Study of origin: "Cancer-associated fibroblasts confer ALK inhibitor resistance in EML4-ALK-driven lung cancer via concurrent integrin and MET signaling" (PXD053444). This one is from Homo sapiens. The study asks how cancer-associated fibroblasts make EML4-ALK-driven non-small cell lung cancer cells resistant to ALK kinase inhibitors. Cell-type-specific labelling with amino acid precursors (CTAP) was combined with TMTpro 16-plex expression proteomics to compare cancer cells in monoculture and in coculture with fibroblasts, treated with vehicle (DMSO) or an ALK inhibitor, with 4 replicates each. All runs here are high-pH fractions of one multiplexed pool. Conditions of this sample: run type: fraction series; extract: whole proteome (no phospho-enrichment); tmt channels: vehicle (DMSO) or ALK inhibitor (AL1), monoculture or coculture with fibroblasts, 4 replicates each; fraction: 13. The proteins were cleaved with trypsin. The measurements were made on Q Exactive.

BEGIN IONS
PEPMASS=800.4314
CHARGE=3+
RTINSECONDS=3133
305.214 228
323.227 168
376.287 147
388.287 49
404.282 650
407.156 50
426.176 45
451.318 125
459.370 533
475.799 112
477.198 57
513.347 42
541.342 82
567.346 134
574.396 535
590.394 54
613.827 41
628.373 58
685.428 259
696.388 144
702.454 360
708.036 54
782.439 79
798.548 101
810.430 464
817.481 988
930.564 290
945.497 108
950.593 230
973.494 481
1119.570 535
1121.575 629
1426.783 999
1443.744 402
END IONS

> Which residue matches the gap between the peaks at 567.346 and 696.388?
With a residue mass of 129.043, glutamate (E) matches the gap of 129.042.

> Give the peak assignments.
- cleaved tag, 305.214
- a1, 376.287
- b1, 404.282
- internal YEN, 407.156
- y1, 451.318
- y5++, 475.799
- internal PTYD, 477.198
- b2, 567.346
- y2-NH3, 590.394
- b3, 696.388
- a4, 782.439
- b4, 810.430
- a5, 945.497
- y5, 950.593
- b5, 973.494
- y9, 1426.783

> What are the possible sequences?
[TMTpro]-VYENYPTYDLTERK[TMTpro]
Match probability: 0.99

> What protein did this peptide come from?
Protein DEK (DEK, P35659), residues 350 to 363.